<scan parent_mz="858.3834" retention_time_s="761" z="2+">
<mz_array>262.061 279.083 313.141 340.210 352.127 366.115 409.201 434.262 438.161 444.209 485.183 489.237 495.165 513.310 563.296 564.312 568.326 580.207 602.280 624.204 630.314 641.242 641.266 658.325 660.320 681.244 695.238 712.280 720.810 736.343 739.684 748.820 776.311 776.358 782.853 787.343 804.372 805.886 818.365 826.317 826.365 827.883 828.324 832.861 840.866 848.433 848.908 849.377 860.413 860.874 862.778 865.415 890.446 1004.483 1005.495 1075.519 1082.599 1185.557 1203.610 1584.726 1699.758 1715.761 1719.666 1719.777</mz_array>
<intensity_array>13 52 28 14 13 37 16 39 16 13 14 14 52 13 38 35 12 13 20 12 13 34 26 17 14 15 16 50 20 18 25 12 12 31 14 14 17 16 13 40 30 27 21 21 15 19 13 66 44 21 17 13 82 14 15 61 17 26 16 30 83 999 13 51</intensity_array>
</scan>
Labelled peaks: 279.083 is b2 | 366.115 is b3 | 434.262 is y4 | 495.165 is b4-H2O | 563.296 is y5 | 624.204 is b5-NH3 | 641.242 is b5 | 712.280 is b6 | 776.358 is y7-NH3 | 826.317 is b7 | 849.377 is p-H2O++ | 890.446 is y8 | 1004.483 is y9 | 1005.495 is y9 iso1 | 1075.519 is y10 | 1185.557 is y11-H2O | 1584.726 is y14 | 1715.761 is p
Sequence: MM(ox)SFQANPTEESISK
Probability: 60%
Competing matches: M(ox)MSFQANPTEESISK 40%
These differ only in where the modification sits.
Source protein: DNA-directed RNA polymerases I, II, and III subunit RPABC1 (RPB5, P20434)
Position in protein: 57-71
Neutral mass: 1714.752 Da

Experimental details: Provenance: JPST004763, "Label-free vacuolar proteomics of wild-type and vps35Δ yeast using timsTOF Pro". The sample was obtained from Saccharomyces cerevisiae. Recorded for this sample: strain: BY4741; material: isolated vacuoles; genotype: vps35 deletion; time: stationary phase. Protein cleavage by trypsin. These spectra were measured on timsTOF Pro.